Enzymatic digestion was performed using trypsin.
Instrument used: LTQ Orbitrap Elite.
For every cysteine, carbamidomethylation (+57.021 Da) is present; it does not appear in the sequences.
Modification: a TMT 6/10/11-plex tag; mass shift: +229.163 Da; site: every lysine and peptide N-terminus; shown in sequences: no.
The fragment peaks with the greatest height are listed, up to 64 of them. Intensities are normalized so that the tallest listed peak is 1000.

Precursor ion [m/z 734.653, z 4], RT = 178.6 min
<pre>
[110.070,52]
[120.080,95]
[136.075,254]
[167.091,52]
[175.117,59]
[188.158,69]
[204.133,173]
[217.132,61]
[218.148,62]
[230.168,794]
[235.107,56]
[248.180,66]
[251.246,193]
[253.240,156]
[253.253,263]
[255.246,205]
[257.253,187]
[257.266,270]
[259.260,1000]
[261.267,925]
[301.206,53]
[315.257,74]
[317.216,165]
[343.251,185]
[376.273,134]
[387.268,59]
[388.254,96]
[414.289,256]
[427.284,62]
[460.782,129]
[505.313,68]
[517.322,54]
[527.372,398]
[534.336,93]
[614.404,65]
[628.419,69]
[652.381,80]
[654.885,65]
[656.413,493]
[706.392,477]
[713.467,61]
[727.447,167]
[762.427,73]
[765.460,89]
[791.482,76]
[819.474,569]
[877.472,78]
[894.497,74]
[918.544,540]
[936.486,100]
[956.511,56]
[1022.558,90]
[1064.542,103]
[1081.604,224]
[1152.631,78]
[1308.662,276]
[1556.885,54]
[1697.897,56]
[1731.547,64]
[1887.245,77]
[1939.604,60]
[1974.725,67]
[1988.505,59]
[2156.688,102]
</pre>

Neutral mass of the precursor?
The m/z less the proton mass (1.00728), all multiplied by 4, is 2934.583 Da.

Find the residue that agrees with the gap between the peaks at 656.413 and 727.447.
The gap comes to 71.034. The residue that fits is alanine (A), residue mass 71.037.

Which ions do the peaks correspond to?
tag ion	230.17
b4	656.41
b3	527.37
y10	1308.66
b2	414.29
b1	343.25
b5	727.45
y8	1064.54
y7	936.49
Imm-F	120.08
y4	534.34
a1	315.26
a4	628.42
y3	387.27
y1	175.12
b7	956.51

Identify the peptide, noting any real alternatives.
  LALEANDNISKPFQCLEFLVR | very high

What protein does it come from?
Atlastin (MGAL_10B030732, A0A8B6CTY3), residues 184 to 204.

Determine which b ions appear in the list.
b1, b2, b3, b4, b5 and b7.

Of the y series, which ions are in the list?
y1, y3, y4, y7, y8 and y10.

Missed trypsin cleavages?
It has none.